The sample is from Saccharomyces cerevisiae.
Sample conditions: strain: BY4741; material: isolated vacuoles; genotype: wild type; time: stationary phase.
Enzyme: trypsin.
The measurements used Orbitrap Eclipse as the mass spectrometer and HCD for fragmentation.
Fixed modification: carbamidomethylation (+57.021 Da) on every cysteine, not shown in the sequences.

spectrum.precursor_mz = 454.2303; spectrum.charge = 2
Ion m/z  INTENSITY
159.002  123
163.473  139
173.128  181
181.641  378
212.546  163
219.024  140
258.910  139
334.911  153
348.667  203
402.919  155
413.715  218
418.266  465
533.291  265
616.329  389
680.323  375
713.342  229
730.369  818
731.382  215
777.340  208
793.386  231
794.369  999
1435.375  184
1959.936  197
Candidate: INM[Oxidation]DTGLK (prob. 0.99)
PTMs: oxidation on M3 | Theoretical neutral mass: 906.4481 Da | Mass error: -2.2 ppm | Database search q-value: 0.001 | Order not fixed by the main ion series: T5-K8
Peak annotations:
418.27,y(4)
533.29,y(5)
616.33,y(6)-CH4SO
680.32,y(6)
730.37,y(7)-CH4SO
777.34,y(7)-NH3
794.37,y(7)